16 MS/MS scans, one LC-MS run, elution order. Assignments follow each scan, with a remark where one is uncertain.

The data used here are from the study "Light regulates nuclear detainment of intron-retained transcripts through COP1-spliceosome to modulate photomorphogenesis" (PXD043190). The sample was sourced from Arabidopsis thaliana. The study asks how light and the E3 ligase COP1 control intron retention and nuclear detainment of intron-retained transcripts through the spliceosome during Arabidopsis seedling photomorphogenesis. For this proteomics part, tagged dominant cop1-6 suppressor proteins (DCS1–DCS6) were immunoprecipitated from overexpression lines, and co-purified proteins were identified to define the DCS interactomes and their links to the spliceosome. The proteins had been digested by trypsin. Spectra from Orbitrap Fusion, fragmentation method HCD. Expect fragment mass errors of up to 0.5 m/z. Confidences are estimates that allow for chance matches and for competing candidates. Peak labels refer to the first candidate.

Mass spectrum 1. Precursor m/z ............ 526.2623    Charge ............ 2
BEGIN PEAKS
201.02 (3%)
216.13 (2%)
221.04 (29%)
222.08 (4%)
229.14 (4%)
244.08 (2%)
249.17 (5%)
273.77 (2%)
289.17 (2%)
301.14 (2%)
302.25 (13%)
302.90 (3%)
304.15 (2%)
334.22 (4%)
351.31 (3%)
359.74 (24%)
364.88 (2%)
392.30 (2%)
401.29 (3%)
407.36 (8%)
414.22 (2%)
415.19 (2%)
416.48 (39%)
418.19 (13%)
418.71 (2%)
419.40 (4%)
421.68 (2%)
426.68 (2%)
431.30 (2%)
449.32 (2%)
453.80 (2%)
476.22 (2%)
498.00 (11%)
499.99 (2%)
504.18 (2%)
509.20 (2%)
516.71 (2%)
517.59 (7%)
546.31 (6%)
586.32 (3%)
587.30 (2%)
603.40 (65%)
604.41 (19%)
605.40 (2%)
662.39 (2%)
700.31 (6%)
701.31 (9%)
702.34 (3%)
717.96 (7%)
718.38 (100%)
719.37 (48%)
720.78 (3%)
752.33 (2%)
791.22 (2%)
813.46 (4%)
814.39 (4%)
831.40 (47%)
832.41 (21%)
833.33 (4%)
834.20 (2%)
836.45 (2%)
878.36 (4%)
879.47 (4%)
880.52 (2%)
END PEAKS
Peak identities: b2 at 221.04, y5 2+ at 302.25, y2 at 304.15, b3 at 334.22, y6 2+ at 359.74, y7 2+ at 416.48, y3 at 418.19, b4 at 449.32, y8 2+ at 498.00, y4 at 546.31, y5-NH3 at 586.32, y5 at 603.40, y5 iso1 at 604.41, y6-H2O at 700.31, y6-NH3 at 701.31, y6-NH3 iso1 at 702.34, y6 at 718.38, y6 iso1 at 719.37, y7-H2O at 813.46, y7-NH3 at 814.39, y7 at 831.40, y7 iso1 at 832.41
Call: GYIDGKNER
Match probability: 99%
Cleavages seen: 7 of 8
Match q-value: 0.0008
Cleavage: one end was not made by the enzyme

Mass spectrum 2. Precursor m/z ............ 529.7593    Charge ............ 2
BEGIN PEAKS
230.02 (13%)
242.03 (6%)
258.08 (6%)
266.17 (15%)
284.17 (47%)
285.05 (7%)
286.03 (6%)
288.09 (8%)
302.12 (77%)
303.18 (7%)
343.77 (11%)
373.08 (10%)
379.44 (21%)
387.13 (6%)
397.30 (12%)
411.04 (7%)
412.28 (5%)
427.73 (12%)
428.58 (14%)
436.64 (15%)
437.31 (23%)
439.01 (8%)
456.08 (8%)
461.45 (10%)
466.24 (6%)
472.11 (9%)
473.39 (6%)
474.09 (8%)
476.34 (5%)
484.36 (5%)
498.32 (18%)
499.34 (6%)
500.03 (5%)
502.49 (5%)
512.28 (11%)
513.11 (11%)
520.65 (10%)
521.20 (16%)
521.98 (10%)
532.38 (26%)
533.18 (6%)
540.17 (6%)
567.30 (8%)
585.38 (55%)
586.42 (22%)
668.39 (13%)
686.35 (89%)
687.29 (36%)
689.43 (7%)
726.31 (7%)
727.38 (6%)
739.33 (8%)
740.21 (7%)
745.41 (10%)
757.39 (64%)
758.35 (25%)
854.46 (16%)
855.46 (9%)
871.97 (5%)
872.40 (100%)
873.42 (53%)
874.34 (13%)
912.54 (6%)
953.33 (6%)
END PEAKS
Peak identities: y2-H2O at 266.17, y2 at 284.17, b3 at 302.12, y6 2+ at 343.77, b4 at 373.08, y7 2+ at 379.44, y3 at 397.30, y8 2+ at 436.64, b5 at 474.09, y4 at 498.32, y4 iso1 at 499.34, p-H2O 2+ at 520.65, y5-H2O at 567.30, y5 at 585.38, y5 iso1 at 586.42, y6-H2O at 668.39, y6 at 686.35, y6 iso1 at 687.29, y7-H2O at 739.33, y7 at 757.39, y7 iso1 at 758.35, y8-H2O at 854.46, y8 at 872.40, y8 iso1 at 873.42, b9 at 912.54
Call: DADATSTLHK
Match probability: 99%
Cleavages seen: 8 of 9
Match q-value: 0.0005
Cleavage: one end was not made by the enzyme

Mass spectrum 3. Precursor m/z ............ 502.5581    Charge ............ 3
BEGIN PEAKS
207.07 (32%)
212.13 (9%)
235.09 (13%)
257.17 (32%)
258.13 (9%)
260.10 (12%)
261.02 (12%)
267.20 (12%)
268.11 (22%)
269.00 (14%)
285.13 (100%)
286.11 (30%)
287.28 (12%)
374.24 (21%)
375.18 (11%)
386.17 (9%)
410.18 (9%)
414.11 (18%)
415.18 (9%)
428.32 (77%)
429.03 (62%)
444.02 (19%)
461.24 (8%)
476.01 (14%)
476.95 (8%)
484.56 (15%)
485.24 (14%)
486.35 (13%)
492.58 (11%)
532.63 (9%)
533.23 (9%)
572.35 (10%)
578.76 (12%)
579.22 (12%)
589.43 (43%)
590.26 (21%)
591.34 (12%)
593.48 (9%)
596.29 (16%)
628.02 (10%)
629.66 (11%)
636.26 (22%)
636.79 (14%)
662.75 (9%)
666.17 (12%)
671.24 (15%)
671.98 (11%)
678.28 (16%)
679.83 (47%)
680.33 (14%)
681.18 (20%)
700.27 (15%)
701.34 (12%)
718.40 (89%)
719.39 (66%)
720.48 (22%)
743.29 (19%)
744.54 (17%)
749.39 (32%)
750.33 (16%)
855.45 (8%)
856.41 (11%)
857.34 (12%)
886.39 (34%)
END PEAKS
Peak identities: a2 at 207.07, b2 at 235.09, y8 2+ at 444.02, y11 2+ at 578.76, y12 2+ at 636.26, y6 at 678.28, y13 2+ at 679.83, y7 at 749.39, y7 iso1 at 750.33, y8 at 886.39
Call: FSN(deam)GNVHASDNTNK
Match probability: 85%
Other candidates: FSNGN(deam)VHASDNTNK, probability 10%
Cleavages seen: 6 of 13

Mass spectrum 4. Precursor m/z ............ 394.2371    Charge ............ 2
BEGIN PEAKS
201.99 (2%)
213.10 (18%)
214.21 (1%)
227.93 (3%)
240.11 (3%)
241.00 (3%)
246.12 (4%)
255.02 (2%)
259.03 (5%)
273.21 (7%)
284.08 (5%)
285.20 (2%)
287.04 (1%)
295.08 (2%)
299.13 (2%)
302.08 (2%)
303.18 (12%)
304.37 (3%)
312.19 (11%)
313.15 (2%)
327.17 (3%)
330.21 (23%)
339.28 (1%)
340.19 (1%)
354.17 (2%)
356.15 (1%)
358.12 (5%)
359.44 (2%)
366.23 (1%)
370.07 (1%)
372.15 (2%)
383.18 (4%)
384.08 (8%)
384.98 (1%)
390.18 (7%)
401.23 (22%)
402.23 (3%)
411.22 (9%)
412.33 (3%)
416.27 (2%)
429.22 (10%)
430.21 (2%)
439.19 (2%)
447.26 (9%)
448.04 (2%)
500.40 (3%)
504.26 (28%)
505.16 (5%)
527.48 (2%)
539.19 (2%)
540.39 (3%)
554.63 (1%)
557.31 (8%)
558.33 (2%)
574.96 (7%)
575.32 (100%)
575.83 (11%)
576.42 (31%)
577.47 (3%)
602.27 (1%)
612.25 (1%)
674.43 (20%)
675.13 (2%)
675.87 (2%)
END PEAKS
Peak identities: b2 at 213.10, y2 at 246.12, b3 at 284.08, y3 at 303.18, y4 at 390.18, y5-H2O at 429.22, y5 at 447.26, y6 at 504.26, y6 iso1 at 505.16, y7-H2O at 557.31, y7 at 575.32, y8 at 674.43
Call: LVAGGSGVK
Match probability: 99%
Cleavages seen: 7 of 8
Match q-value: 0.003
Cleavage: one end was not made by the enzyme

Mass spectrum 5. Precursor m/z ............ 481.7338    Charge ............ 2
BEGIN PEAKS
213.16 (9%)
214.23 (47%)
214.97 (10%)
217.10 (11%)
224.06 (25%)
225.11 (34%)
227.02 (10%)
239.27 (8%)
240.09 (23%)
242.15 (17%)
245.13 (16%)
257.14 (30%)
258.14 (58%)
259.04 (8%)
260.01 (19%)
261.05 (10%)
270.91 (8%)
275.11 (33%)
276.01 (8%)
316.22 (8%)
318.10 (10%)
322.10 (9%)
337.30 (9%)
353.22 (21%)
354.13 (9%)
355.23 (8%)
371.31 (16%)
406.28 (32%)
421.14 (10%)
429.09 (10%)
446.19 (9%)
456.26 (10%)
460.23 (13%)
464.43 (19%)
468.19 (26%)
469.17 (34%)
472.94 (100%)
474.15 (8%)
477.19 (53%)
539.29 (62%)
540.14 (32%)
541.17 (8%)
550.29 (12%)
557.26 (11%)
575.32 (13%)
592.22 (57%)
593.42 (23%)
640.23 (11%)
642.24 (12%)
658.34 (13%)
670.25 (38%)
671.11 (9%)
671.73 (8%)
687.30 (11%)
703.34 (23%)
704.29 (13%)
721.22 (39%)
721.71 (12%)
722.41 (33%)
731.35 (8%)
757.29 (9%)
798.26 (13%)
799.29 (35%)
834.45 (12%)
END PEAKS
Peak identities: a2 at 214.23, b2-H2O at 224.06, b2-NH3 at 225.11, y4 2+ at 239.27, b2 at 242.15, y2-H2O at 257.14, y2 at 275.11, b3-H2O at 353.22, y3 at 406.28, b4-H2O at 468.19, b4-NH3 at 469.17, p-H2O 2+ at 472.94, y4 at 477.19, b5 at 557.26, y5 at 592.22, y5 iso1 at 593.42, b6-H2O at 670.25, b6-H2O iso1 at 671.11, y6 at 721.22, b7-H2O at 798.26, b7-NH3 at 799.29, y7 at 834.45
Call: QLEDAMQK
Match probability: 99%
Cleavages seen: 6 of 7
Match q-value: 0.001
Cleavage: one end was not made by the enzyme

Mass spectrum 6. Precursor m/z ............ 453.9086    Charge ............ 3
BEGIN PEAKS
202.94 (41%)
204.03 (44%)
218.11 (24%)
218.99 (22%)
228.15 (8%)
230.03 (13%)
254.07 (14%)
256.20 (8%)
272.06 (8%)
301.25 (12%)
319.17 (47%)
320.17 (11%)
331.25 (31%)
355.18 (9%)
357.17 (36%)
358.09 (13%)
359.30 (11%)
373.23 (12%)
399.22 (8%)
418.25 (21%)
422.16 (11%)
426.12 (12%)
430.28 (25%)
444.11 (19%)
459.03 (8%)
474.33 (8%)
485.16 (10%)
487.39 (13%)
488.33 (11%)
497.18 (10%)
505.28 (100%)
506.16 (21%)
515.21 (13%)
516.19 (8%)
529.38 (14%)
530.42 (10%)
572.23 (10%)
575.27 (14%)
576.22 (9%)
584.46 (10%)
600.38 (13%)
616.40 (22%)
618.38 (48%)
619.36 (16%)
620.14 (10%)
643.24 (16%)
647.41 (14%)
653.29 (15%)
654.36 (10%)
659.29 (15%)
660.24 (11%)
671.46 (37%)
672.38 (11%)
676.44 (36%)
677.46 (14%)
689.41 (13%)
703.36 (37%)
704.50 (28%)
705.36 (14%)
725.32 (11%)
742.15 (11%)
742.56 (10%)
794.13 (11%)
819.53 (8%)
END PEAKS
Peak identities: y2 at 204.03, b2 at 228.15, y3 at 319.17, y4 at 418.25, y5 at 505.28, y5 iso1 at 506.16, y6-H2O at 600.38, y6 at 618.38, y6 iso1 at 619.36, b7 at 671.46, b7 iso1 at 672.38, y7 at 689.41
Call: VKPSGDSALSVDGK
Match probability: 99%
Cleavages seen: 7 of 13
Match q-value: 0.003
Cleavage: one end was not made by the enzyme

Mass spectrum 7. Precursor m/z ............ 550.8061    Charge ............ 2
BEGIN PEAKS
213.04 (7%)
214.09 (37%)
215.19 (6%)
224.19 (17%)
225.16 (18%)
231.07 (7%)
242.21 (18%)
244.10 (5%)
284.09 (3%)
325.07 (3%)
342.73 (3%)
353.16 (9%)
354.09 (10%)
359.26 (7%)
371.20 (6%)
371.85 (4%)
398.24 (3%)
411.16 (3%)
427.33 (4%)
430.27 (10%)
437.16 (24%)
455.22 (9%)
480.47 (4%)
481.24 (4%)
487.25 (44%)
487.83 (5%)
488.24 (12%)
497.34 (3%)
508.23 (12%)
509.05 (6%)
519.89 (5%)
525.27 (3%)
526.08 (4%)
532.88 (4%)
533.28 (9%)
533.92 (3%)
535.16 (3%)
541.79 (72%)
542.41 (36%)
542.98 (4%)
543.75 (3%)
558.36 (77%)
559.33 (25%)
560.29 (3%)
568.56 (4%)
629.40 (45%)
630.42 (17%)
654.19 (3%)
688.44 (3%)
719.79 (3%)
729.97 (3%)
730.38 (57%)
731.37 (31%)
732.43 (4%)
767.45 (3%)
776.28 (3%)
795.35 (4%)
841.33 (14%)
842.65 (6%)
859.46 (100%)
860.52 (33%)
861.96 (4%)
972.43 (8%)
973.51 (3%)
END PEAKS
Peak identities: a2 at 214.09, b2-H2O at 224.19, b2-NH3 at 225.16, b2 at 242.21, y5 2+ at 244.10, b3-H2O at 353.16, b3-NH3 at 354.09, y3 at 359.26, b3 at 371.20, y4 at 430.27, b4-NH3 at 455.22, y5 at 487.25, b5-H2O at 525.27, p-H2O 2+ at 541.79, y6 at 558.36, y6 iso1 at 559.33, y7 at 629.40, y7 iso1 at 630.42, y8 at 730.38, y8 iso1 at 731.37, b9-H2O at 795.35, y9 at 859.46, y9 iso1 at 860.52
Call: QLETAAGAAIR
Match probability: 99%
Cleavages seen: 7 of 10
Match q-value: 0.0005
Cleavage: one end was not made by the enzyme

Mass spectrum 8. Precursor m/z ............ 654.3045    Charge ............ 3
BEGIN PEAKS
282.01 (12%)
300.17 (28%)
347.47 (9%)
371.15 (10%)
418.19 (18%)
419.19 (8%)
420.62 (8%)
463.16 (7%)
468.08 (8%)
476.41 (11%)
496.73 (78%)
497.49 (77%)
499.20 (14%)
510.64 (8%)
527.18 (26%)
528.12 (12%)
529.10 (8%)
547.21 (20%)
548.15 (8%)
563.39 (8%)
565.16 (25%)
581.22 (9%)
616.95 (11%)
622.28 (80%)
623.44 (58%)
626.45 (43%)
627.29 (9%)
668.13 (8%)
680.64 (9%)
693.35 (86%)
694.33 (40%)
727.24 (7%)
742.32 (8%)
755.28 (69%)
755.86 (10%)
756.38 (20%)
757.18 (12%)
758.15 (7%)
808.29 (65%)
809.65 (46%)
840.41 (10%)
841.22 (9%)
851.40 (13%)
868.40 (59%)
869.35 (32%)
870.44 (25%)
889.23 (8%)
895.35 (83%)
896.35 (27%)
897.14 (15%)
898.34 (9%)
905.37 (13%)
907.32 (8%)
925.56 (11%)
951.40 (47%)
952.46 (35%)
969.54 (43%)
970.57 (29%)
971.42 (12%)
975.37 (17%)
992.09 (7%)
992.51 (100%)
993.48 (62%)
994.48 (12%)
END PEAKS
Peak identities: y3 at 418.19, b9-H2O 2+ at 476.41, y9 2+ at 496.73, a5 at 499.20, b5 at 527.18, b5 iso1 at 528.12, y10 2+ or y4-H2O at 547.21, y4 at 565.16, y5 at 622.28, y12 2+ at 668.13, y6 at 693.35, y6 iso1 at 694.33, a7 at 727.24, b7 at 755.28, y7 at 808.29, a8 at 840.41, b8-NH3 at 851.40, b8 at 868.40, b8 iso1 at 869.35, y8 at 895.35, y8 iso1 at 896.35, b9 at 969.54, b9 iso1 at 970.57, y9-NH3 at 975.37, y9 at 992.51, y9 iso1 at 993.48
Call: SSTNHVELTPSDAGFQDR
Match probability: 99%
Cleavages seen: 11 of 17
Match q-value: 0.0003
Cleavage: one end was not made by the enzyme

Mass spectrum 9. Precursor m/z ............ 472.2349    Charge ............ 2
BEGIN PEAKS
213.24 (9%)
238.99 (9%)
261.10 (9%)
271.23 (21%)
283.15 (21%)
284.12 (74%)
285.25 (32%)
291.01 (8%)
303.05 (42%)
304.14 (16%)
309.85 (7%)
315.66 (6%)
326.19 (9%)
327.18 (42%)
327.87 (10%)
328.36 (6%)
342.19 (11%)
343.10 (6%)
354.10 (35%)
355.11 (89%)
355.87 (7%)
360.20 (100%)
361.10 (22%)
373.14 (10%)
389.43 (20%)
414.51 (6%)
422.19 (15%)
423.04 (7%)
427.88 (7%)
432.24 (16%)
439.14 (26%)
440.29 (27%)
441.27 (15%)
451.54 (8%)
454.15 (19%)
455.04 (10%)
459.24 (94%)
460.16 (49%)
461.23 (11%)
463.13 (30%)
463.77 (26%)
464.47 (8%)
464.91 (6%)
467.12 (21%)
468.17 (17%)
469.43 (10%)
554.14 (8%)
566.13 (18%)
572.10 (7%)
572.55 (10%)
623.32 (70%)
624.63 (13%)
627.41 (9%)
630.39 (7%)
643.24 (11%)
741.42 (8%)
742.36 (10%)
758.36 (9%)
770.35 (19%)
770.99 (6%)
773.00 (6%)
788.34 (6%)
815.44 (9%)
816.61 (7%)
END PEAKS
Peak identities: b3-H2O at 283.15, b3-NH3 at 284.12, y2 at 303.05, y3-H2O at 342.19, b4-H2O at 354.10, y3 at 360.20, y3 iso1 at 361.10, y4 at 459.24, p-H2O 2+ at 463.13, b7-H2O at 623.32, y6 at 643.24, y7 at 758.36, b8-H2O at 770.35, b8 at 788.34, y8 at 815.44
Call: QGDAIVGFH
Match probability: 99%
Cleavages seen: 7 of 8
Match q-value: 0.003
Cleavage: one end was not made by the enzyme

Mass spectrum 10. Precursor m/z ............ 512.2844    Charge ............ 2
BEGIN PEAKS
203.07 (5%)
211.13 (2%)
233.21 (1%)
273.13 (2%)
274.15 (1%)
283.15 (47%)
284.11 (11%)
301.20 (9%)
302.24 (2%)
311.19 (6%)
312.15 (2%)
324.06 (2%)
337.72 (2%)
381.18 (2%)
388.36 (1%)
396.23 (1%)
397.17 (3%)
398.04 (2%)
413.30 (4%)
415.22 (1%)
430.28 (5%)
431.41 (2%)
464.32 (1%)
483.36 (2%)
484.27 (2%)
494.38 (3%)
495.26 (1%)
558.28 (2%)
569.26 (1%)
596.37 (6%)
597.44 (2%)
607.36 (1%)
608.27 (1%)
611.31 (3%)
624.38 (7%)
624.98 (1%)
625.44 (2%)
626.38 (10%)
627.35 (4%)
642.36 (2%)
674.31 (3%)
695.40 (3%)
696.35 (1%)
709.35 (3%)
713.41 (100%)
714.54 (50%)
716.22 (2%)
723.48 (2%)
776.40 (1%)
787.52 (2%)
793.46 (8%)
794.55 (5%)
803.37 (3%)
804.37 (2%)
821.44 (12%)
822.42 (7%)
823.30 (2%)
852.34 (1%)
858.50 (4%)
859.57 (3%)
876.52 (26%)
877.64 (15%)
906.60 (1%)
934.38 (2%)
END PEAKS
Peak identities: y2 at 203.07, a2 at 283.15, b2 at 311.19, y4 at 413.30, b5 at 611.31, y6 at 626.38, y6 iso1 at 627.35, y7-H2O at 695.40, y7-H2O iso1 at 696.35, y7 at 713.41, y7 iso1 at 714.54, a7 at 793.46, b7-H2O at 803.37, b7 at 821.44, b7 iso1 at 822.42, y8-H2O at 858.50, y8 at 876.52, y8 iso1 at 877.64
Call: FYSGRPIIA
Match probability: 99%
Cleavages seen: 5 of 8
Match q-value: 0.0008
Cleavage: one end was not made by the enzyme

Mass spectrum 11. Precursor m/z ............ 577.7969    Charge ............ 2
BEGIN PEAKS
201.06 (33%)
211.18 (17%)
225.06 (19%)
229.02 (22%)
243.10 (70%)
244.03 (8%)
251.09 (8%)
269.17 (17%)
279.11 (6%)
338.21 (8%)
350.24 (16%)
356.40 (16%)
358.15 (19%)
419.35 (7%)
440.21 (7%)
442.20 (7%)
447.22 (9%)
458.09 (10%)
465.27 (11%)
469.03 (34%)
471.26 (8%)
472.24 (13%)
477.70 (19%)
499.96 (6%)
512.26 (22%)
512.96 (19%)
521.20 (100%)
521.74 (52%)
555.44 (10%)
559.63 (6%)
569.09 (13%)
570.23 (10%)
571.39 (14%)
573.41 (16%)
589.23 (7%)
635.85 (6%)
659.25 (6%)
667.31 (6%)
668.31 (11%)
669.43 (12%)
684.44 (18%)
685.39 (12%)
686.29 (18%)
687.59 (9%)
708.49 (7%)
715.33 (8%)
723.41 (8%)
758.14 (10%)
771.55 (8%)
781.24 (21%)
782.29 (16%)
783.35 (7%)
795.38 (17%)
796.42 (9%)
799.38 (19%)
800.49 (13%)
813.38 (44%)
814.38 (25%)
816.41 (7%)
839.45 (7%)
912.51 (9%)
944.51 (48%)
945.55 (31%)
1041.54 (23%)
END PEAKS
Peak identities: b2 at 211.18, y2 at 243.10, y3-H2O at 338.21, b4 at 471.26, y9 2+ at 521.20, p-H2O 2+ at 569.09, y6-NH3 at 667.31, b6-H2O at 668.31, y6 at 684.44, b6 at 686.29, y7-H2O at 795.38, b7 at 799.38, b7 iso1 at 800.49, y7 at 813.38, y7 iso1 at 814.38, b8 at 912.51, y8 at 944.51, y8 iso1 at 945.55, y9 at 1041.54
Call: LPMENTLIHS
Match probability: 99%
Cleavages seen: 7 of 9
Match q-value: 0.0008
Species: Arabidopsis thaliana
Cleavage: one end was not made by the enzyme

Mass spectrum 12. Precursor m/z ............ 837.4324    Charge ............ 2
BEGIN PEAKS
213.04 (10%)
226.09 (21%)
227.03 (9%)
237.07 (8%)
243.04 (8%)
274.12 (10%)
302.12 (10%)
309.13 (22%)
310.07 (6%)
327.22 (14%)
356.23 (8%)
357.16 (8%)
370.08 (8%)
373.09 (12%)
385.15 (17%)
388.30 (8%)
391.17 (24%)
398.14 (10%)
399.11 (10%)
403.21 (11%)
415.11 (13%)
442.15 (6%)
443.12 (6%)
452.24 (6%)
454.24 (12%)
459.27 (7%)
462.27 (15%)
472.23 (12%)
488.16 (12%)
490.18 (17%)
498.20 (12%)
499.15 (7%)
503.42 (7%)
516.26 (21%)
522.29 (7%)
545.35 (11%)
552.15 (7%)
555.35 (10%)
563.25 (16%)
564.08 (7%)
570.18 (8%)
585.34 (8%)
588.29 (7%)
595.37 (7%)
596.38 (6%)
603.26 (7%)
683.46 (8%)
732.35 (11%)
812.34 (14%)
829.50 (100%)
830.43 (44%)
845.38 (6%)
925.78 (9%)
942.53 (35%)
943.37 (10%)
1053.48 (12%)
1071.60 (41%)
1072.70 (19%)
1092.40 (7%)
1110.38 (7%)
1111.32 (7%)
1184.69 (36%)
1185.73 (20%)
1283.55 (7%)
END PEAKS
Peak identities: b4-H2O at 373.09, y3 at 388.30, b4 at 391.17, a5 at 462.27, b5-H2O at 472.23, b5 at 490.18, y4 at 503.42, b6-H2O at 585.34, b6 at 603.26, b7 or y6 at 732.35, y7 at 829.50, y7 iso1 at 830.43, b8 at 845.38, y8 at 942.53, y8 iso1 at 943.37, y9 at 1071.60, y9 iso1 at 1072.70, y10 at 1184.69, y10 iso1 at 1185.73
Call: STSDVIELPTQDQLK
Match probability: 98%
Cleavages seen: 7 of 14
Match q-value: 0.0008
Cleavage: one end was not made by the enzyme

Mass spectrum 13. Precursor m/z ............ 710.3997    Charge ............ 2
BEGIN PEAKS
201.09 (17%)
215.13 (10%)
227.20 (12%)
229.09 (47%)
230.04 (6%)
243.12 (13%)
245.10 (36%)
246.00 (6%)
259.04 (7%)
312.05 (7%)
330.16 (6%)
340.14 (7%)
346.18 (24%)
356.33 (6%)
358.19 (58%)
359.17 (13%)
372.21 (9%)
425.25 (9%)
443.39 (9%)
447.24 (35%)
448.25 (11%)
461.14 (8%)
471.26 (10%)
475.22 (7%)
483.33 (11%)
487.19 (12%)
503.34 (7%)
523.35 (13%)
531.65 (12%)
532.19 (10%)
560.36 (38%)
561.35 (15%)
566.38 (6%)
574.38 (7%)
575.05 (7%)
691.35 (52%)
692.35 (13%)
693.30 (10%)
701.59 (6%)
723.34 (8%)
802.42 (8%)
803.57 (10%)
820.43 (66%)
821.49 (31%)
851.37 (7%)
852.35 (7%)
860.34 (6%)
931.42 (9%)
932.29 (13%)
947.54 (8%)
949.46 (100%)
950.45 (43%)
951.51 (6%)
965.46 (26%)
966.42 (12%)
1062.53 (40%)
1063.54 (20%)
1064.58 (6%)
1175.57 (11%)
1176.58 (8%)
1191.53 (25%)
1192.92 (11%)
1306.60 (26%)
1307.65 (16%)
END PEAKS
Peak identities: b2 at 227.20, y2 at 245.10, y3-H2O at 340.14, b3 at 356.33, y3 at 358.19, y3 iso1 at 359.17, a4 at 475.22, b8 2+ at 483.33, b4 at 503.34, a5 at 532.19, b5 at 560.36, b5 iso1 at 561.35, p-H2O 2+ at 701.59, b6 at 723.34, b7 at 851.37, y7 at 860.34, b8 at 965.46, b8 iso1 at 966.42, b9 at 1062.53, b9 iso1 at 1063.54, b10 at 1175.57, y11 at 1306.60, y11 iso1 at 1307.65
Call: LLEM(ox)GYKNPILL
Match probability: 99%
Cleavages seen: 10 of 11
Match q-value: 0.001
Cleavage: one end was not made by the enzyme

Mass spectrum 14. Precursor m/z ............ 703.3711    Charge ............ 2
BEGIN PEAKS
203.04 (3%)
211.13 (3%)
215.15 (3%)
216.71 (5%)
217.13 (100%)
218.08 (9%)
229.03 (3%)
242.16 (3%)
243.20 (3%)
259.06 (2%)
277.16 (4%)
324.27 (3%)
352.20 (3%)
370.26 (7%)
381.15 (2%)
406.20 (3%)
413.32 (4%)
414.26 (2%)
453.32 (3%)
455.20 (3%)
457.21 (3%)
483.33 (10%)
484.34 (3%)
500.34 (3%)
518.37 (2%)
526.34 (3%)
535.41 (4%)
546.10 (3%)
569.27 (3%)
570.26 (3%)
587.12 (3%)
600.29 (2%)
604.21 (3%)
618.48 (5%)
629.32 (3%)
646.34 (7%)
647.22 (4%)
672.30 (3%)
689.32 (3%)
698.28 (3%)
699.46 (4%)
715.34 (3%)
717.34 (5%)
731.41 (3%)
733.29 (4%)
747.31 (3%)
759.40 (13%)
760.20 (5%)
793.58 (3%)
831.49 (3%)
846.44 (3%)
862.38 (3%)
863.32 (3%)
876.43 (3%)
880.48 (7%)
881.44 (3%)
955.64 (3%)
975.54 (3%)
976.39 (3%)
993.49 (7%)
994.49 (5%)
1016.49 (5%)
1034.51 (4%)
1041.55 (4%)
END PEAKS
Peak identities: y2 at 217.13, y4 at 413.32, y5 at 526.34, b6 at 604.21, b7 at 717.34, b8-H2O at 862.38, b8 at 880.48, b8 iso1 at 881.44, b9-H2O at 975.54, b9 at 993.49, b9 iso1 at 994.49
Call: FSPGSQIYIPVPT
Match probability: 85%
Cleavages seen: 5 of 12
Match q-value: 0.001
Cleavage: one end was not made by the enzyme

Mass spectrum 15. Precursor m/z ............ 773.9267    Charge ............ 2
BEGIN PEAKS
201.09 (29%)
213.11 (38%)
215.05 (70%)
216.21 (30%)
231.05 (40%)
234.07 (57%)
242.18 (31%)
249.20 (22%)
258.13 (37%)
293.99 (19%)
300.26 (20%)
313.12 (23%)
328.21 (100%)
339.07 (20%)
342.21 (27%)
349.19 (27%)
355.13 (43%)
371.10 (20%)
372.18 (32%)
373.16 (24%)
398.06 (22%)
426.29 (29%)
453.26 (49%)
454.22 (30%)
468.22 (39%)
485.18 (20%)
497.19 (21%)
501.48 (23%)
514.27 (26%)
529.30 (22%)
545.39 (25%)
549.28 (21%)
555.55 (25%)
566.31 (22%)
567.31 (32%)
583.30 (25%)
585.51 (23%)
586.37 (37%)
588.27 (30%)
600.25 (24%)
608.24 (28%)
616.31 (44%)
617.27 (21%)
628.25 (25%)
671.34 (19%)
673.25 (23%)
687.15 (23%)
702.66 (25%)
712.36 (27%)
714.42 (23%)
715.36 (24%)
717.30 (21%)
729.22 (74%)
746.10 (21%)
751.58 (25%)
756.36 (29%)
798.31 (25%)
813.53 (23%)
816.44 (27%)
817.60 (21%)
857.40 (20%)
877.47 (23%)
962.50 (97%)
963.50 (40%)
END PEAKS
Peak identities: b2 at 215.05, y3 at 234.07, a3 at 300.26, b3 at 328.21, b5 at 514.27, b6-H2O at 567.31, b6 at 585.51, y10 at 962.50, y10 iso1 at 963.50
Call: TLLVSAPGLGQYISGA
Match probability: 60%

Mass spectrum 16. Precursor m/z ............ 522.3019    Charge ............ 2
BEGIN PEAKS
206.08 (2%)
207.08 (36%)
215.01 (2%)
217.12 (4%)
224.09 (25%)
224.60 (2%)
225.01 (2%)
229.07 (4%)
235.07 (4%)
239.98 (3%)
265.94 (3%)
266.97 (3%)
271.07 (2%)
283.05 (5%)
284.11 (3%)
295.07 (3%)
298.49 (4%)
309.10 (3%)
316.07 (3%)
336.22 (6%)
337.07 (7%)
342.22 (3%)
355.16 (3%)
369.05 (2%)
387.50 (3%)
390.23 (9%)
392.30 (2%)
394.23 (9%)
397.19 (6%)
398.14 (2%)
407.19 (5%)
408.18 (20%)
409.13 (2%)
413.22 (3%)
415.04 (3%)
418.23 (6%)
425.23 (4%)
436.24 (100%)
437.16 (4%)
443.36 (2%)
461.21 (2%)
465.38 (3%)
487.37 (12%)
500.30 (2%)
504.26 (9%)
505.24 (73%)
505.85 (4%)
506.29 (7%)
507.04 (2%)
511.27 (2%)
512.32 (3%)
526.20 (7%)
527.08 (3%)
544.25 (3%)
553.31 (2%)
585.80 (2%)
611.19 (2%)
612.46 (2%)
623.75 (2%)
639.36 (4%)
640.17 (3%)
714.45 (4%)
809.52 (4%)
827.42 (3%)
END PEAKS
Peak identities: b3 at 316.07, b4-H2O at 397.19, b4-H2O iso1 at 398.14, y5 at 500.30, b5-H2O at 526.20, b5-H2O iso1 at 527.08, b5 at 544.25, b6-H2O at 639.36
Call: ESVVELIGVV
Match probability: 80%